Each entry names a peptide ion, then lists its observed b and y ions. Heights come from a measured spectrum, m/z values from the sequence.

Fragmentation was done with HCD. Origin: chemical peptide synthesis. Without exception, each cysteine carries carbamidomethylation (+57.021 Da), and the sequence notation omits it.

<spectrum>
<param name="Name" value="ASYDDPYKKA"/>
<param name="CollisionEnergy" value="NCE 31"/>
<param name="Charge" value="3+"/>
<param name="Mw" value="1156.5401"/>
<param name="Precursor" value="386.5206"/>
<x>159.076 218.150 303.684 322.140 346.245 361.198 418.711 500.243 509.308 543.759 606.361 721.388 836.415 999.478</x>
<intensity>24.0 35.0 53.0 1.0 37.0 8.0 12.0 14.0 19.0 9.0 100.0 20.0 40.0 2.0</intensity>
<label>"b2" "y2" "y5^2" "b3" "y3" "y6^2" "y7^2" "y8^2" "y4" "y9^2" "y5" "y6" "y7" "y8"</label>
</spectrum>

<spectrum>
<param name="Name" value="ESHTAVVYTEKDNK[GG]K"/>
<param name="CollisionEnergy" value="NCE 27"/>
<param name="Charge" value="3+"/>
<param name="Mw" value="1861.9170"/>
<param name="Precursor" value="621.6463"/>
<x>147.113 217.082 354.141 362.685 373.711 389.251 438.233 444.217 455.188 488.757 494.740 503.294 526.226 570.288 618.321 619.822 625.294 669.357 680.823 704.875 724.362 737.844 746.416 755.399 823.928 858.913 875.458 887.426 976.506 988.473 1117.516 1139.569 1238.638</x>
<intensity>7.7 2.6 19.2 1.3 14.1 5.1 7.7 2.6 12.8 16.7 2.6 12.8 7.7 24.4 35.9 23.1 19.2 25.6 5.1 59.0 26.9 2.6 32.1 100.0 21.8 7.7 23.1 9.0 23.1 2.6 2.6 14.1 2.6</intensity>
<label>"y1" "b2" "b3" "b7^2" "y5^2" "y2" "y6^2" "b8^2" "b4" "y7^2" "b9^2" "y3" "b5" "y8^2" "y4" "y9^2" "b6" "y10^2" "b12^2" "y11^2" "b7" "b13^2" "y5" "y12^2" "y13^2" "b14^2" "y6" "b8" "y7" "b9" "b10" "y8" "y9"</label>
</spectrum>

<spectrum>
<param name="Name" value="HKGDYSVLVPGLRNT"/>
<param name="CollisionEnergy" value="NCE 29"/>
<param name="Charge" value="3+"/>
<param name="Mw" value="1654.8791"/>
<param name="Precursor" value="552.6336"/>
<x>266.161 329.188 378.722 394.190 438.210 450.732 500.267 503.294 560.315 601.273 657.368 688.305 756.436 787.373 869.520 900.457 999.526</x>
<intensity>1.0 48.0 2.0 9.0 1.0 11.0 2.0 1.0 8.0 2.0 100.0 3.0 7.0 13.0 3.0 16.0 6.0</intensity>
<label>"b2" "y6^2" "y7^2" "b7^2" "b4" "b8^2" "b9^2" "y4" "y5" "b5" "y6" "b6" "y7" "b7" "y8" "b8" "b9"</label>
</spectrum>

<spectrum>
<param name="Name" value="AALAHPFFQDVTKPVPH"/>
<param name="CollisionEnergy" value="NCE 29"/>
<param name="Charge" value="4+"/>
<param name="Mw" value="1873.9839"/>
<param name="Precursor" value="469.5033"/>
<x>143.081 156.077 253.130 256.166 289.176 389.235 449.251 464.262 471.250 510.777 516.937 540.616 577.346 578.310 584.311 601.990 657.846 678.393 706.372 774.902 777.462 892.489 1020.547 1167.616 1314.684</x>
<intensity>28.0 25.0 72.0 3.0 2.0 8.0 30.0 2.0 9.0 3.0 32.0 10.0 8.0 30.0 14.0 31.0 9.0 21.0 100.0 6.0 3.0 14.0 2.0 9.0 2.0</intensity>
<label>"b2" "y1" "y2" "b3" "y5^2" "y7^2" "y4" "b5" "y12^3" "y9^2" "y13^3" "y14^3" "y5" "y15^3" "y10^2" "y16^3" "y11^2" "y6" "y12^2" "y13^2" "y7" "y8" "y9" "y10" "y11"</label>
</spectrum>

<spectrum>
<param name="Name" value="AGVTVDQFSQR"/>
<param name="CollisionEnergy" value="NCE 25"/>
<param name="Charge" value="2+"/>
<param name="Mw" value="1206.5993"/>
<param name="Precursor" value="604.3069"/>
<x>175.119 228.134 303.178 329.182 390.210 428.250 440.220 490.743 537.278 540.278 543.277 568.788 665.337 671.336 780.363 818.404 879.432 980.480 1079.548</x>
<intensity>5.0 17.0 5.0 26.0 18.0 9.0 2.0 22.0 20.0 10.0 4.0 3.0 21.0 3.0 100.0 2.0 49.0 60.0 1.0</intensity>
<label>"y1" "b3" "y2" "b4" "y3" "b5" "y7^2" "y8^2" "y4" "y9^2" "b6" "y10^2" "y5" "b7" "y6" "b8" "y7" "y8" "y9"</label>
</spectrum>

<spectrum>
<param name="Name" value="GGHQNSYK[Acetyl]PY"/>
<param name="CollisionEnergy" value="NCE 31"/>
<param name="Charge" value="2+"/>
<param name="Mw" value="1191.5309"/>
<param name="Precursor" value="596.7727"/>
<x>252.109 279.134 380.168 449.239 457.709 494.211 581.243 744.306 914.411</x>
<intensity>2.0 100.0 6.0 3.0 2.0 5.0 5.0 13.0 37.0</intensity>
<label>"b3" "y2" "b4" "y3" "b8^2" "b5" "b6" "b7" "b8"</label>
</spectrum>

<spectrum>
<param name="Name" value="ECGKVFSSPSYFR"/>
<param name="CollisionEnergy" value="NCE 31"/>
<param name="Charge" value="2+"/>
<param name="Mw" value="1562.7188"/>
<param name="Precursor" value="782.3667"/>
<x>175.119 290.081 322.187 347.102 475.197 572.283 574.265 609.319 637.830 669.336 717.845 721.334 756.367 808.366 843.400 895.398 990.468 1089.536 1217.631 1274.653</x>
<intensity>11.0 13.0 4.0 6.0 7.0 2.0 25.0 7.0 8.0 29.0 7.0 8.0 27.0 3.0 49.0 3.0 100.0 66.0 3.0 14.0</intensity>
<label>"y1" "b2" "y2" "b3" "b4" "y4" "b5" "y10^2" "y11^2" "y5" "y12^2" "b6" "y6" "b7" "y7" "b8" "y8" "y9" "y10" "y11"</label>
</spectrum>

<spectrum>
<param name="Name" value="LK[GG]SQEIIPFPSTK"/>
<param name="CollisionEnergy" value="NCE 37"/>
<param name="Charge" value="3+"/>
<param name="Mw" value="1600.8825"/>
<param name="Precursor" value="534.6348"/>
<x>147.113 248.160 335.193 338.687 350.685 356.229 432.245 443.261 571.320 579.314 580.322 676.366 700.362 789.451 813.446</x>
<intensity>5.0 12.0 10.0 10.0 3.0 10.0 100.0 3.0 8.0 14.0 4.0 56.0 34.0 6.0 17.0</intensity>
<label>"y1" "y2" "y3" "y6^2" "b5^2" "b2" "y4" "b3" "b4" "y5" "y10^2" "y6" "b5" "y7" "b6"</label>
</spectrum>

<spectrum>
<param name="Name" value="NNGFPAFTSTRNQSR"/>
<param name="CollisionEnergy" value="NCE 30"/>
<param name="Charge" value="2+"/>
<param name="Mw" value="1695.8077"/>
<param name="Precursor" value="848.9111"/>
<x>175.119 229.093 262.151 286.115 390.210 433.183 504.252 548.778 601.273 632.823 706.357 734.868 761.401 791.890 848.433 949.481 1096.549 1167.587 1193.570 1264.639 1522.703</x>
<intensity>11.0 23.0 2.0 31.0 2.0 8.0 4.0 2.0 1.0 24.0 4.0 8.0 1.0 3.0 100.0 2.0 2.0 1.0 2.0 11.0 4.0</intensity>
<label>"y1" "b2" "y2" "b3" "y3" "b4" "y4" "y9^2" "b6" "y11^2" "y12^2" "y13^2" "y6" "y14^2" "y7" "y8" "y9" "y10" "b11" "y11" "b14"</label>
</spectrum>

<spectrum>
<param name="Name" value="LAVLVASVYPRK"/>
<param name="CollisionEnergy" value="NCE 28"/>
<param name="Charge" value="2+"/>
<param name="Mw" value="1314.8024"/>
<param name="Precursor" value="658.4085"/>
<x>147.113 185.128 284.197 397.281 400.267 410.737 460.272 496.349 516.814 563.330 566.348 567.386 601.866 654.419 662.398 749.430 820.468 919.536 1032.620 1131.688</x>
<intensity>4.0 25.0 57.0 40.0 15.0 3.0 8.0 16.0 21.0 26.0 32.0 6.0 7.0 3.0 16.0 48.0 100.0 59.0 27.0 7.0</intensity>
<label>"y1" "b2" "b3" "b4" "y3" "y7^2" "y8^2" "b5" "y9^2" "y4" "y10^2" "b6" "y11^2" "b7" "y5" "y6" "y7" "y8" "y9" "y10"</label>
</spectrum>